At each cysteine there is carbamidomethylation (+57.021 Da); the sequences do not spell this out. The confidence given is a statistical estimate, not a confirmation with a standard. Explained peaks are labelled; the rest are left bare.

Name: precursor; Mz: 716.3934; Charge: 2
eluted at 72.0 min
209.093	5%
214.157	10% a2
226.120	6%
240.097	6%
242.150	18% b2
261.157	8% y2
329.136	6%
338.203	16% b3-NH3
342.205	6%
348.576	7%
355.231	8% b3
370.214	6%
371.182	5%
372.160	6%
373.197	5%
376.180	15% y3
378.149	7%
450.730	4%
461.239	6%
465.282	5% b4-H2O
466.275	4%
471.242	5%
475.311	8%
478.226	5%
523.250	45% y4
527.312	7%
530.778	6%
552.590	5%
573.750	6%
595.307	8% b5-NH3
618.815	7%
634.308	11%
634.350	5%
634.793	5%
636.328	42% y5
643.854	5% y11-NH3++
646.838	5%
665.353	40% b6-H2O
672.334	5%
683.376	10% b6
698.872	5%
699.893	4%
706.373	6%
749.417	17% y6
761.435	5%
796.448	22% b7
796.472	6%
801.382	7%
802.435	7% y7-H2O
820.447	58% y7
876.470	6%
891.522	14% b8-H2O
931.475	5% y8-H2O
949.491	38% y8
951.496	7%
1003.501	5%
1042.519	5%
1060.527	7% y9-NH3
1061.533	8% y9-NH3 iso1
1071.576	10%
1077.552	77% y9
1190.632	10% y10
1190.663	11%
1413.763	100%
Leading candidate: QLIQEALIFDNK [high]
Mods: none
Chemical formula: C65H106N16O20
Calculated monoisotopic mass: 1430.7769 Da
Error: -3.3 ppm
Share of listed intensity explained: 60%
Precursor neutral mass: 1430.772 Da
Specificity: one end was not made by the enzyme

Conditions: The sample was obtained from Bos taurus. Recorded for this sample: strain: Holstein (donor dams); material: pooled embryos; setting: developed in vivo; time: 8-12 cell stage. Proteins were proteolysed with trypsin. Recorded on timsTOF Pro.